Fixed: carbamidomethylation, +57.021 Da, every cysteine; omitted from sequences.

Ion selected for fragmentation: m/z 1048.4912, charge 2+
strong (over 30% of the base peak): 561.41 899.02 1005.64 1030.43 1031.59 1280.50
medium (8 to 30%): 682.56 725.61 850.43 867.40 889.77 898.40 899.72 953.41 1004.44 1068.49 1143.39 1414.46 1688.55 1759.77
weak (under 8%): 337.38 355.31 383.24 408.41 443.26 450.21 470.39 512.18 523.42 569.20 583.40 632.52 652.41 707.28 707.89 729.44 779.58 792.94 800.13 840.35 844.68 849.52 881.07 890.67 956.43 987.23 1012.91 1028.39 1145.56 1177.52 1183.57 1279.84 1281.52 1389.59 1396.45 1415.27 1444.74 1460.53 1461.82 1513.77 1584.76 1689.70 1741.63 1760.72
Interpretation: IADPDAVK[Label:13C(6)]PDDWDEDAPSK[Label:13C(6)] (99%)
Error: -5.1 ppm | Explained intensity: 47% | Cleavages seen: 14 of 18 | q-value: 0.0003 | Source protein: Calnexin (Canx, P35564) | Neutral mass: 2094.968 Da | Stretches of unproven order: I1-A2, W12-D13, P17-K19
Fragment assignments: {"337.38": "y3+", "408.41": "y4+", "512.18": "b5+", "523.42": "y5+", "652.41": "y6+", "682.56": "b7+", "707.89": "y12++", "792.94": "y14++", "850.43": "y15++", "889.77": "y16-H2O++", "899.02": "y16++", "953.41": "y8+", "956.43": "y17++", "1028.39": "b10+", "1068.49": "y9+", "1143.39": "b11+", "1183.57": "y10+", "1280.50": "y11+", "1281.52": "y11+ iso1", "1414.46": "y12+", "1415.27": "y12+ iso1", "1444.74": "b13+", "1513.77": "y13+", "1584.76": "y14+", "1688.55": "b15+", "1689.70": "b15+ iso1", "1741.63": "b16-H2O+", "1759.77": "b16+", "1760.72": "b16+ iso1"}

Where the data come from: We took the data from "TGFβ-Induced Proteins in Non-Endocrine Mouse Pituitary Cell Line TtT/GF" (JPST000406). Origin (species): Mus musculus. Sample details: strain: TtT/GF; material: cultured cells; silac mix: vehicle (light) and TGFβ (heavy); fraction: fraction 1. Proteins were cut into peptides with trypsin. Data were collected on LTQ Orbitrap. Low-resolution MS/MS; allow 0.5 m/z on fragment masses.